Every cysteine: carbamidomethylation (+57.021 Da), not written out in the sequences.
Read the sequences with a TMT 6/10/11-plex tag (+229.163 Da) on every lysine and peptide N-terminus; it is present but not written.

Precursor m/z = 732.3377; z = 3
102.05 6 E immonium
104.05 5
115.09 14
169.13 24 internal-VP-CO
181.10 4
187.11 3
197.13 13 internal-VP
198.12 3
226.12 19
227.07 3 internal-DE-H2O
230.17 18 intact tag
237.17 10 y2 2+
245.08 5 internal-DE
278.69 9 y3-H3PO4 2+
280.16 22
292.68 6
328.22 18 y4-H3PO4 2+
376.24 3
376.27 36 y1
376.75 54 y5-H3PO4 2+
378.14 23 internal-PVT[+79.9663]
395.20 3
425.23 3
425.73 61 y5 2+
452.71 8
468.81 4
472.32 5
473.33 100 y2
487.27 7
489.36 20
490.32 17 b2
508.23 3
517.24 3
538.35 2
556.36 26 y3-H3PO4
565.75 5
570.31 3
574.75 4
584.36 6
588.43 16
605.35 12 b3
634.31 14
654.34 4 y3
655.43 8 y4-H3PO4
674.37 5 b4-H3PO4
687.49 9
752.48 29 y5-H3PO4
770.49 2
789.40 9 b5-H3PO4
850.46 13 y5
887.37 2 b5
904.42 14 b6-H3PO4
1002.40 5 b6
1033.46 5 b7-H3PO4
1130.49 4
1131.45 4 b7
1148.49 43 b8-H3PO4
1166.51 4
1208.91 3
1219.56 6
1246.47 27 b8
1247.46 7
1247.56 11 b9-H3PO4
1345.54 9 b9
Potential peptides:
1. FIDS[+79.9663]DDEDVPVT[+79.9663]PK (confidence 0.99)
Modified residues: phosphorylation on S4 and phosphorylation on T12 | Elemental formula: C85[13C]8H147N17[15N]2O37P2 | Share of listed intensity explained: 74% | Bonds covered: 10 of 13 | Protein: M-phase phosphoprotein 8 (mphosph8, B0S768) | Species: Danio rerio | Precursor neutral mass: 2193.991 Da | Stretches of unproven order: F1-I2, S4-D5, P10-V11

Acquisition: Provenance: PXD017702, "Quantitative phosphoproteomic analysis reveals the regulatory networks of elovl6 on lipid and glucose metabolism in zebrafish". Organism of origin: Danio rerio. Digestion protease: trypsin. The measurements used Q Exactive Plus as the mass spectrometer and HCD for fragmentation.